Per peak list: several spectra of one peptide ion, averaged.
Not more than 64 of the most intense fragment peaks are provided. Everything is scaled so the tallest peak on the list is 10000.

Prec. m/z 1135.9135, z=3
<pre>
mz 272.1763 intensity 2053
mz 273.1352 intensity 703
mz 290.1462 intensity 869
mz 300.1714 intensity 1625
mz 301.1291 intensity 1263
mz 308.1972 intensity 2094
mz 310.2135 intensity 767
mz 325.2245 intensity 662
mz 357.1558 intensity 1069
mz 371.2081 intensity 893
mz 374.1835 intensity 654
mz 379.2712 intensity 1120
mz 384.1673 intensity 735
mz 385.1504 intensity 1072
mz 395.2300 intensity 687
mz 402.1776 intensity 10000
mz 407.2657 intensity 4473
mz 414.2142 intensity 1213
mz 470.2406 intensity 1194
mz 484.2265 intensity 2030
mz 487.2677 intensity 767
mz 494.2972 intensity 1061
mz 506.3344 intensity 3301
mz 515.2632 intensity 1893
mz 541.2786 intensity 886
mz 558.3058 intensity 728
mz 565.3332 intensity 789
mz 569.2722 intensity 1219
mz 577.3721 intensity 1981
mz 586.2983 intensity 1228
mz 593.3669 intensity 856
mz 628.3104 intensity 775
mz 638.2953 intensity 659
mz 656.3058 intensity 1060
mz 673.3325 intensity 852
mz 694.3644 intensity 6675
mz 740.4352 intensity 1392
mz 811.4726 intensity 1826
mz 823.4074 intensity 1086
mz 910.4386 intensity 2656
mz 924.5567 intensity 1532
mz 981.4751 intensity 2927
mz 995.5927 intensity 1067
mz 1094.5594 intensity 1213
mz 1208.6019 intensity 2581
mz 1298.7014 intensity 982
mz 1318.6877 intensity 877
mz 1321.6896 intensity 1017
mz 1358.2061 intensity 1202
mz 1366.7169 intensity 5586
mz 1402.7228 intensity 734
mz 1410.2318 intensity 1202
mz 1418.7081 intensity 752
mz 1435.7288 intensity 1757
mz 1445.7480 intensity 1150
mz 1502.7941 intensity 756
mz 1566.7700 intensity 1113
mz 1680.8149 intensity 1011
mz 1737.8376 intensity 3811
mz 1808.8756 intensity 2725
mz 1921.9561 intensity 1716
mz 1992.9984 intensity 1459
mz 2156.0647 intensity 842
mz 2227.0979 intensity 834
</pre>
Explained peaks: 694.36 (y(6)) | 1366.72 (y(26)++) | 407.27 (internal-PPLV) | 1737.84 (y(16)) | 506.33 (internal-PPLVV) | 1808.88 (y(17)) | 910.44 (y(8)) | 1208.60 (y(11)) | 308.20 (internal-PPL) | 272.18 (internal-WL-CO) | 484.23 (y(4)) | 577.37 (internal-PPLVVA) | 1435.73 (y(13)) | 1921.96 (y(18)) | 300.17 (internal-WL) | 1993.00 (y(19)) | 569.27 (b(5)-H2O) | 1094.56 (y(10)) | 1410.23 (y(27)++) | 1358.21 (y(26)-NH3++) | 1445.75 (y(28)++) | 1566.77 (y(14)) | 823.41 (y(7)) | 385.15 (b(3)-H2O) | 656.31 (b(6)-H2O) | 1321.69 (y(12)) | 1680.81 (y(15)) | 371.21 (internal-WLA) | 290.15 (y(2)) | 2156.06 (y(20)) | 2227.10 (y(21)) | 310.21 (internal-PLV) | 1418.71 (y(13)-NH3) | 395.23 (internal-SPPL)
Rank 1: TN(+0.98)WLASPPLVVAYALAGNMNINLASEPIGHDR (95%)
Modifications: deamidation on N2
Chemical formula: C152H237N41O46S
Monoisotopic mass: 3404.7187 Da
Share of listed intensity explained: 61%
Bond coverage: 20 of 31
Order not shown by the fragments: T1-L4, P7-V11, L23-A24, P27-I28, G29-H30, D31-R32

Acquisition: The biological source of the sample is Escherichia coli. Fragmentation | HCD.